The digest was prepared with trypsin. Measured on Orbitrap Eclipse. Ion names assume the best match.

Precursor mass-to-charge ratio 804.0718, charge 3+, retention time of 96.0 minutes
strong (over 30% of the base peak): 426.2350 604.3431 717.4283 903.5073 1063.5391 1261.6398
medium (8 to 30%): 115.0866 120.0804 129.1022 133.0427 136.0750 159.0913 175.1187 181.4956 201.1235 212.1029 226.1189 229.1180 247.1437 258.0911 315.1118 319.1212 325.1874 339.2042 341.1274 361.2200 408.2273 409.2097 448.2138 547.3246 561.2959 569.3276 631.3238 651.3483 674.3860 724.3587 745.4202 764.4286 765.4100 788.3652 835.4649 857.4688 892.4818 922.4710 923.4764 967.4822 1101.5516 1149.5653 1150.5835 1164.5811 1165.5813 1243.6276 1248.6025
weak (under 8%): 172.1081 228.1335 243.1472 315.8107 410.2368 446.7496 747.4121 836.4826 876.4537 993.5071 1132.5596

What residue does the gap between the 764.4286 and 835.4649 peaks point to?
The gap amounts to 71.0363; the matching residue is alanine (A) at residue mass 71.0371.

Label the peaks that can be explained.
1261.6398 = y11, 604.3431 = y6, 717.4283 = y7, 903.5073 = y8, 1063.5391 = y9, 426.2350 = b4, 892.4818 = b9, 835.4649 = b8, 631.3238 = y11²⁺, 159.0913 = Imm-W, 409.2097 = b4-NH3, 325.1874 = b3, 226.1189 = internal-PQ, 1165.5813 = y10+i, 175.1187 = y1, 339.2042 = internal-PQI, 1149.5653 = b11, 1164.5811 = y10, 361.2200 = y3, 651.3483 = b6, 315.1118 = internal-GPC[Carbamidomethyl], 133.0427 = Imm-C(cam), 764.4286 = b7, 788.3652 = y14²⁺, 547.3246 = y5, 212.1029 = b2, 1243.6276 = y11-H2O, 408.2273 = b4-H2O, 258.0911 = internal-PC[Carbamidomethyl], 1132.5596 = b11-NH3, 172.1081 = y3-H2O²⁺, 747.4121 = b7-NH3

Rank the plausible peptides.
  NPLTPQIAGPC[Carbamidomethyl]PTC[Carbamidomethyl]WLGSVSVR [very high, 99%]

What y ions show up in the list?
y1, y3, y5, y6, y7, y8, y9, y10, y11 and y14.

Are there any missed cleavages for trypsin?
No missed sites.

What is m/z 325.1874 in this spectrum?
Identity of m/z 325.1874: b3 - the first 3 residues (NPL), charge 1+.

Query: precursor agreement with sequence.
That is an error of +0.1 ppm, since the calculated m/z is 804.0717.